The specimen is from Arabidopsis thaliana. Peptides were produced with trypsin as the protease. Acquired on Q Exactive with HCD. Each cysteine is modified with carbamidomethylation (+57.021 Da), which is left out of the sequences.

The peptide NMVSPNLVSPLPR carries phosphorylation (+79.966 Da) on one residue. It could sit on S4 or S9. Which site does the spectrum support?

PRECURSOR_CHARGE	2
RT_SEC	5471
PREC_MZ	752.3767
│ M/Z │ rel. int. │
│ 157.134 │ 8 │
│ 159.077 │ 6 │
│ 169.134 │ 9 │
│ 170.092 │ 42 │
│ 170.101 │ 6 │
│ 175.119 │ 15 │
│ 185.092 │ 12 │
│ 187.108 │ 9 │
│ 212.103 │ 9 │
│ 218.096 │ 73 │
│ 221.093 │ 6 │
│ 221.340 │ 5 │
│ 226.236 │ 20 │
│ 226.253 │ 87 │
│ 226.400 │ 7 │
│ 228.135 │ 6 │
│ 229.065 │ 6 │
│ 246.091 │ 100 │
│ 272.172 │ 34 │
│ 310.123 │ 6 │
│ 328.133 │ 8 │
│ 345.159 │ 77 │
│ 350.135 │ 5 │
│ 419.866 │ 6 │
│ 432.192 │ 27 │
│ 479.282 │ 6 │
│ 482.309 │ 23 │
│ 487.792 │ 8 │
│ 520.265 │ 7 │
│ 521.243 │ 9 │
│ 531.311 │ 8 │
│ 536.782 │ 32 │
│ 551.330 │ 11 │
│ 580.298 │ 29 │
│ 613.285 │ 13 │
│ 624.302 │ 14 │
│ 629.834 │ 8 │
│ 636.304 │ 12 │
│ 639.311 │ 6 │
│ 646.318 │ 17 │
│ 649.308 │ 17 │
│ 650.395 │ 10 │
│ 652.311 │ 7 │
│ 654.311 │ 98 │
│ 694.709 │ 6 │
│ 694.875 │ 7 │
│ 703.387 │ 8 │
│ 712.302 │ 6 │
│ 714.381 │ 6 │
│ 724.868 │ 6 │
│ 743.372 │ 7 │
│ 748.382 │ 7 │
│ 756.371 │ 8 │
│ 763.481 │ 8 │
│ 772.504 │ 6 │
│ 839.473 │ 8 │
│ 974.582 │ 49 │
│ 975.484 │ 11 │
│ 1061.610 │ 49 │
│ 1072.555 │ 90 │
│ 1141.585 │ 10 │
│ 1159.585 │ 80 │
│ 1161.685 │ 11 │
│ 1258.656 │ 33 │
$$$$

When tested against b4 at 432.192, y9²⁺ at 536.782 and y9 at 1072.555, the placement at S9 holds and the placement at S4 does not. The peptide is NMVSPNLVS[Phospho]PLPR, with the modification on S9.

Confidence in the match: very high
Explained peaks: 175.12 = y1 | 272.17 = y2 | 482.31 = y4 | 649.31 = y5 | 748.38 = y6 | 1072.56 = y9 | 536.78 = y9²⁺ | 1159.59 = y10 | 580.30 = y10²⁺ | 1258.66 = y11 | 629.83 = y11²⁺ | 246.09 = b2 | 345.16 = b3 | 432.19 = b4 | 756.37 = b7 | 551.33 = y5-H3PO4 | 650.40 = y6-H3PO4 | 763.48 = y7-H3PO4 | 974.58 = y9-H3PO4 | 487.79 = y9-H3PO4²⁺ | 1061.61 = y10-H3PO4 | 1141.59 = y10-H2O | 531.31 = y10-H3PO4²⁺ | 229.07 = b2-NH3 | 328.13 = b3-NH3 | 218.10 = a2 | 703.39 = parent-H3PO4²⁺ | 743.37 = parent-H2O²⁺ | 185.09 = int(SP) | 187.11 = int(VS) | 212.10 = int(PN) | 228.14 = int(NL)